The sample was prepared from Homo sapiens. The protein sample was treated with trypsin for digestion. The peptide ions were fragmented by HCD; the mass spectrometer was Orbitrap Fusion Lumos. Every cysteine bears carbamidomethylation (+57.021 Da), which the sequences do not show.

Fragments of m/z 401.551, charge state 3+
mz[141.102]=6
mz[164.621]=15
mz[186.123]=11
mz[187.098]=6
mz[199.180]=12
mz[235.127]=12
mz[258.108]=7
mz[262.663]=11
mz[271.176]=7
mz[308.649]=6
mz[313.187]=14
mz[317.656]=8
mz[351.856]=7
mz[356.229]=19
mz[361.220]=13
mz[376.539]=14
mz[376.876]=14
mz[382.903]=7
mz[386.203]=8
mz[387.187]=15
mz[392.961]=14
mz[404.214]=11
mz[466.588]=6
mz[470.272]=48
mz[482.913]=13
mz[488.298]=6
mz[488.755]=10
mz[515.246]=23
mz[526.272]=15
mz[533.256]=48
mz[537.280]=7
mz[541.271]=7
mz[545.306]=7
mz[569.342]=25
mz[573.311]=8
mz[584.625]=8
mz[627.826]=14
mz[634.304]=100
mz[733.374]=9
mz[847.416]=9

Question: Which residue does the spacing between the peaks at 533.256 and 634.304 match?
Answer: The spacing comes out at 101.048. That corresponds to threonine (T), residue mass 101.048.

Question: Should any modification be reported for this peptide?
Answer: Yes: a diglycine remnant of ubiquitin on K1.

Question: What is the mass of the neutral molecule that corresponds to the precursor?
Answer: The expression (m/z − 1.00728) × 3 evaluates to 1201.631 Da.

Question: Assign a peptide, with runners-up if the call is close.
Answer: K[GG]LNVTEQEK (prob. 99%)

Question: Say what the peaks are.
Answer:
404.214,y_3
533.256,y_4
634.304,y_5
317.656,y_5²⁺
733.374,y_6
847.416,y_7
356.229,b_2
470.272,b_3
569.342,b_4
386.203,y_3-H2O
387.187,y_3-NH3
515.246,y_4-H2O
308.649,y_5-H2O²⁺
258.108,internal-EQ

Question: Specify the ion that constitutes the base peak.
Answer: The peak at m/z 634.304 is assigned to y_5, which represents the last 5 residues (TEQEK), charge 1+.